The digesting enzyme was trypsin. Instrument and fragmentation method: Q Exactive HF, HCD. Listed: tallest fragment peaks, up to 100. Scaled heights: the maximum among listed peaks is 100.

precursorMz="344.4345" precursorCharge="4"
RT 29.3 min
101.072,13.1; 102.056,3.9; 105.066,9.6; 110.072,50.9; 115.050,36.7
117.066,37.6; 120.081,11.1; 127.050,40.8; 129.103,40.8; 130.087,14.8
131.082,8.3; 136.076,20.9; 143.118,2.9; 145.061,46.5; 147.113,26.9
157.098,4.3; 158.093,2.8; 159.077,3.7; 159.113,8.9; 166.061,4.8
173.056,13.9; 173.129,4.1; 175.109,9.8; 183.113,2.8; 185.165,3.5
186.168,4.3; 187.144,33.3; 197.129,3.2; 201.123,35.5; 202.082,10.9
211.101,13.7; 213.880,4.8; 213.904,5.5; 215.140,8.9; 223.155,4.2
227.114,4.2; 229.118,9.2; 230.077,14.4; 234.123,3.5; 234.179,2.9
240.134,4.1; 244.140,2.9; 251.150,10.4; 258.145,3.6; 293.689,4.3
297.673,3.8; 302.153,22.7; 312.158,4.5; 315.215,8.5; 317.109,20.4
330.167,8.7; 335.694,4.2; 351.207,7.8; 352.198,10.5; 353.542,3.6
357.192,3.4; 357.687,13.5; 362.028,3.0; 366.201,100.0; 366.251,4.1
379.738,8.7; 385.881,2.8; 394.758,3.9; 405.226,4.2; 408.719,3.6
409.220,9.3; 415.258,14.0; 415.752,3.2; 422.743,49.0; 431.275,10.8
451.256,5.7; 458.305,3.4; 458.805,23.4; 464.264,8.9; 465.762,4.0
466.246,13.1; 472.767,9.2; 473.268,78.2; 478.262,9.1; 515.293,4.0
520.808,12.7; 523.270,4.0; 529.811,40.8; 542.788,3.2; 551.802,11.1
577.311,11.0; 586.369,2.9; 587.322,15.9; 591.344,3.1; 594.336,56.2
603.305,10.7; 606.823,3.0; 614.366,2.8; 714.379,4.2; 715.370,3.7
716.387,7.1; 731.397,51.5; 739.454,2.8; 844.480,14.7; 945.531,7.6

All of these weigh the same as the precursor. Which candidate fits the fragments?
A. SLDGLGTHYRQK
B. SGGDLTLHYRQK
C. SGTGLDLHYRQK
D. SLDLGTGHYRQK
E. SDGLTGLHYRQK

B (SGGDLTLHYRQK). Matches (b and y ions) = 7 for A, 16 for B, 9 for C, 7 for D and 9 for E.

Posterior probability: 99%
Annotated peaks:
147.113,y1 +K
431.275,y3 +RQ
594.336,y4 +Y
297.673,y4²⁺
731.397,y5 +H
366.201,y5²⁺
844.480,y6 +L
422.743,y6²⁺
945.531,y7 +T
473.268,y7²⁺
529.811,y8²⁺ +L
353.542,y8³⁺
587.322,y9²⁺ +D
145.061,b2 +SG
202.082,b3 +G
317.109,b4 +D
129.103,y1-H2O
130.087,y1-NH3
258.145,y2-NH3
577.311,y4-NH3
357.687,y5-NH3²⁺
464.264,y7-H2O²⁺
520.808,y8-H2O²⁺
606.823,y10-H2O²⁺
127.050,b2-H2O
117.066,a2
115.050,int GG
173.056,int GD
187.144,int LT-CO
197.129,int LT-H2O
201.123,int DL-CO
215.140,int LT
223.155,int LH-CO
229.118,int DL
230.077,int GGD
251.150,int LH
312.158,int DLT-H2O
330.167,int DLT
352.198,int TLH
101.072,imm Q
110.072,imm H
136.076,imm Y